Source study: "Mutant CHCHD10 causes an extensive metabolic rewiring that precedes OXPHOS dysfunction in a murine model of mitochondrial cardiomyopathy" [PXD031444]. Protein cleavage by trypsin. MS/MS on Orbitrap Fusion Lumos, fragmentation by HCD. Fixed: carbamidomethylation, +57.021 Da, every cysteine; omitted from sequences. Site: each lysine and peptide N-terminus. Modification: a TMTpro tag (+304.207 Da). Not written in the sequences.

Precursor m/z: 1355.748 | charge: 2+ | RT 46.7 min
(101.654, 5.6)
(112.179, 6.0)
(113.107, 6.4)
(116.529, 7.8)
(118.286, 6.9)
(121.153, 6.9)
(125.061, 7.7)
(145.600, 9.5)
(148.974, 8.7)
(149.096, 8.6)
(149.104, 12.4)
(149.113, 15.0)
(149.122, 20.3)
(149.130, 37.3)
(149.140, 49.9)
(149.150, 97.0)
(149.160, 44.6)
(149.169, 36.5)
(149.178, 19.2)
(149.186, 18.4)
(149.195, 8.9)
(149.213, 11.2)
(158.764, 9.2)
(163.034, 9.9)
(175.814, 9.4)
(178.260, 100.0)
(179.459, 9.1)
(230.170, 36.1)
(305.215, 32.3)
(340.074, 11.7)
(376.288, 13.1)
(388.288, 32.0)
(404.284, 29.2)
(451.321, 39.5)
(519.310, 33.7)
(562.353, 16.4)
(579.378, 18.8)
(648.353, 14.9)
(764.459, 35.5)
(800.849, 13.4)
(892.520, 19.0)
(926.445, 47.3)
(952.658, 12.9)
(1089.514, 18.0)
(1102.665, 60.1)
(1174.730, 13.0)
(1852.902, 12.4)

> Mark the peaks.
451.321	y1
579.378	y2
764.459	y4
892.520	y5
1102.665	y7
404.284	b1
519.310	b2
648.353	b3
926.445	b5
1089.514	b6
562.353	y2-NH3
376.288	a1
305.215	cleaved tag

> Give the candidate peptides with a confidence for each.
VDEYDYSKPIQGQQK [0.99]

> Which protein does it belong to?
Succinate dehydrogenase [ubiquinone] flavoprotein subunit, mitochondrial (Sdha, Q8K2B3), residues 601 to 615.

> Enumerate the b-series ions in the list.
b1, b2, b3, b5 and b6.

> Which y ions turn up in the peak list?
y1, y2, y4, y5 and y7.

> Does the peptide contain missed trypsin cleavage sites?
No missed sites.